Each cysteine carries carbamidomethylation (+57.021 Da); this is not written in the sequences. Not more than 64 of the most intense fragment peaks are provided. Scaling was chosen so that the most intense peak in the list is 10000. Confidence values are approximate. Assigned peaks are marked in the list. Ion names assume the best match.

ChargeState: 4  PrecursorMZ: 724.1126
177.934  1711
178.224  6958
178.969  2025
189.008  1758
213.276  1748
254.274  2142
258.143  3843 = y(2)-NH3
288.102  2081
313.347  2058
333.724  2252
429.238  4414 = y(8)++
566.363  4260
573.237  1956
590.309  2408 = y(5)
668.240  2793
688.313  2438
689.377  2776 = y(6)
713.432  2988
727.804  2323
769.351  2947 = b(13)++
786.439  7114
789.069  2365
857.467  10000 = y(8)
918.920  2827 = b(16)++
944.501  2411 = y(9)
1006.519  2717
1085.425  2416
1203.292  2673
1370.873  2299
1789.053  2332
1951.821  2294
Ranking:
1. QFLGQM[Oxidation]DKPDVDFIEGLSPAVSIDQK: tentative

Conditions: Sample source (organism): Mycolicibacterium smegmatis. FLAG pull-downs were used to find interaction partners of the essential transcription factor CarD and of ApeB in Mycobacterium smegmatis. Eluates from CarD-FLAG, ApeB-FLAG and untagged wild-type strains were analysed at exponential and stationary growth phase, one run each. Sample conditions: material: cells; genotype: CarD-FLAG; treatment: anhydrotetracycline induction; dose: 1 ng/mL anhydrotetracycline; time: exponential phase (6 h); medium: Middlebrook 7H9 with 0.2% glycerol and 0.05% Tween 80; extract: anti-FLAG immunoprecipitation eluate. The proteins were cleaved with trypsin. Peptides were fragmented with HCD and the spectra were recorded on Orbitrap Fusion Lumos.